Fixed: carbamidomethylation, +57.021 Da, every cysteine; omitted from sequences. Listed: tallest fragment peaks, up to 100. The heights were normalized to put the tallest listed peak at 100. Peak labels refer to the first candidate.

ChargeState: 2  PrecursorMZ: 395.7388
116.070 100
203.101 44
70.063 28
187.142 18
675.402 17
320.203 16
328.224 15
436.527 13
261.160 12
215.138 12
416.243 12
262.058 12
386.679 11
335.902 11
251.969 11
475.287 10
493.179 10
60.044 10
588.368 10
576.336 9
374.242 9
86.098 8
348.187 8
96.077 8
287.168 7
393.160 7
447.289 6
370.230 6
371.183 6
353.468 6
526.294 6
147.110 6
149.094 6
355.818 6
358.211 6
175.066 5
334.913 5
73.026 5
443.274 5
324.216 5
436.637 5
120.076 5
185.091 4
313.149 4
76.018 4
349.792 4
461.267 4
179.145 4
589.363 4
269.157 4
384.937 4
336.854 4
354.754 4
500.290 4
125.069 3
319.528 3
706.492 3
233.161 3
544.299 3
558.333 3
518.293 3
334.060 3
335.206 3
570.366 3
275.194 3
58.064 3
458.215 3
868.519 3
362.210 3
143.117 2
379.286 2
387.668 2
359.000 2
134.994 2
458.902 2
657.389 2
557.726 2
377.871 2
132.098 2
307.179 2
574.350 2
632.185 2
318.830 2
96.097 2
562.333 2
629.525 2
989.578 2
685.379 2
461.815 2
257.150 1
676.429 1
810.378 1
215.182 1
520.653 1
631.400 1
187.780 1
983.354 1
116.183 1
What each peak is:
* 116.070 = y1
* 203.101 = y2
* 576.336 = y5
* 215.138 = b2
* 328.224 = b3
* 475.287 = b4
* 588.368 = b5
* 675.402 = b6
* 185.091 = y2-H2O
* 570.366 = b5-H2O
* 657.389 = b6-H2O
* 187.142 = a2
* 261.160 = internal-LF
* 348.187 = internal-FIS
* 374.242 = internal-ILF
* 60.044 = imm S
* 70.063 = imm P
* 86.098 = imm L/I
Top candidate: TILFISP
Posterior probability: 0.95
Runners-up: none
Modifications: none | Formula: C39H63N7O10 | Mass error: -0.8 ppm | Matched intensity: 48% | Cleavages seen: 5 of 6 | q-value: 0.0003 | Measured neutral mass: 789.463 Da

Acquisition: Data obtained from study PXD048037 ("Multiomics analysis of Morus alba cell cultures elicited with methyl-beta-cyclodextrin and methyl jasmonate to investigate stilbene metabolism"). The biological source of the sample is Morus alba. The sample: material: suspension culture cells; extract: total protein, phenol extraction, tryptic digest. For digestion, trypsin was used. The peptide ions were fragmented by CID; the mass spectrometer was 6550 iFunnel Q-TOF LC/MS.